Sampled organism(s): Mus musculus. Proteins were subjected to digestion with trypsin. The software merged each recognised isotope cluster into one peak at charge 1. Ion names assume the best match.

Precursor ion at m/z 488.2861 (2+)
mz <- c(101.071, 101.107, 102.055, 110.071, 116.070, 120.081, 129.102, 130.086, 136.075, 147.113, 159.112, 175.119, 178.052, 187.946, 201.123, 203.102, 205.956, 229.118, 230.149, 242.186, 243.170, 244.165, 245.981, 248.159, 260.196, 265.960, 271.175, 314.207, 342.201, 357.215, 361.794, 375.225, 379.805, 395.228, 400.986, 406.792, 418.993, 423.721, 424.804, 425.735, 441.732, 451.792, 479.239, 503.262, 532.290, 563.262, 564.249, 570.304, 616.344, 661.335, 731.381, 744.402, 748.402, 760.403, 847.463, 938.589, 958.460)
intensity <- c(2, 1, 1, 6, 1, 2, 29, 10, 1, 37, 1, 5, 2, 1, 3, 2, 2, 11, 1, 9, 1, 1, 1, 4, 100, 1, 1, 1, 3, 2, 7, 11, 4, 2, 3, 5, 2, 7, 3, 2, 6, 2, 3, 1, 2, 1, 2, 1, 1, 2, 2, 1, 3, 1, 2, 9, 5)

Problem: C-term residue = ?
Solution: K, that is, lysine.

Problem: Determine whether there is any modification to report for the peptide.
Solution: None.

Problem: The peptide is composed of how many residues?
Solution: Residue count: 8.

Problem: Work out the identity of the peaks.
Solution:
101.071 imm. Q
101.107 a_1
129.102 y_1-18
130.086 y_1-17
147.113 y_1
230.149 y_2-18
248.159 y_2
731.381 y_6-17
748.402 y_6
847.463 y_7

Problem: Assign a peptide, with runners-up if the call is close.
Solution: KVQQLMTK
Assignment confidence: 98%
Other contenders: none found